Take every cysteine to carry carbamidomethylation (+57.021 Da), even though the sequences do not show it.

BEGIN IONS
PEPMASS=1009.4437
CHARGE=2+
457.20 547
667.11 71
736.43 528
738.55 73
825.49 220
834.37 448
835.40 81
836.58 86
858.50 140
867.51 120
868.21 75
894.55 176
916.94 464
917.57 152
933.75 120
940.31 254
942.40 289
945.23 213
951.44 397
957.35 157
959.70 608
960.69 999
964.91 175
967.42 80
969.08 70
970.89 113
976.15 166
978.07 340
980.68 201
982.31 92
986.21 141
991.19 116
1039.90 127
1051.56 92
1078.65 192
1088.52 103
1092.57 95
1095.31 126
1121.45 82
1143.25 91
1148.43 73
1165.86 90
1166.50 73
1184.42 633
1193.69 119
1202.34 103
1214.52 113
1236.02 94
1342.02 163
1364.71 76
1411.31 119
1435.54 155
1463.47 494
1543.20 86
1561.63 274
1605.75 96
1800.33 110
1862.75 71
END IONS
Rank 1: LAEVGIELDDEPS(ph)IPM(ox)GH (90%)
Mods: phosphorylation on S13 and oxidation on M16
Chemical formula: C83H133N20O34PS
Theoretical neutral mass: 2016.8751 Da
Precursor mass error: -1.1 ppm
Explained intensity: 43%
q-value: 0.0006
Source protein: Protein NRT1/ PTR FAMILY 6.3 (NPF6.3, Q05085)
Protein positions: 573-590
Precursor neutral mass: 2016.873 Da
Fragment annotation: 457.20 (y4); 736.43 (y7-98); 825.49 (b8); 834.37 (y7); 835.40 (y7 iso1); 868.21 (y16-98^2); 917.57 (y16^2); 940.31 (b9); 945.23 (y8-18); 960.69 (p-98^2); 1095.31 (y10-98); 1166.50 (b11-18); 1184.42 (b11); 1435.54 (y12); 1561.63 (b14); 1605.75 (y14); 1862.75 (b17)

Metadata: The sample was sourced from Arabidopsis thaliana. The sample: material: guard cell protoplasts; extract: phosphopeptide enrichment (HAMMOC titania). Proteolytic enzyme: trypsin. Recorded on LTQ Orbitrap. Fragments were measured at unit resolution, so match them within 0.5 m/z.